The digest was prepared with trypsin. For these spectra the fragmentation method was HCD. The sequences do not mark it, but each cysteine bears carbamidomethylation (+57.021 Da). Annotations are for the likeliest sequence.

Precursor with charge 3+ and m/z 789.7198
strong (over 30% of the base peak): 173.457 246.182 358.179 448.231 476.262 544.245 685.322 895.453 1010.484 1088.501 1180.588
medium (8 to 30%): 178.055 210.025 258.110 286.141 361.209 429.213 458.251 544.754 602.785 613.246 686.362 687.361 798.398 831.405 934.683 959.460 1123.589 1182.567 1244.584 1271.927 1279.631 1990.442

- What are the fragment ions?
  - int EQ, 258.110
- int EVG, 286.141
- y_8^2+, 448.231
- b_4-H2O, 458.251
- b_4, 476.262
- b_9^2+, 544.754
- int PEEQE, 613.246
- y_6, 685.322
- y_7, 798.398
- b_7, 831.405
- y_8, 895.453
- b_8, 959.460
- y_9, 1010.484
- b_9, 1088.501
- y_11, 1180.588
- b_11, 1244.584

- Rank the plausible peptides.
  HPLQPEEQEVGIDPLSSYSNK
Reliability: 0.99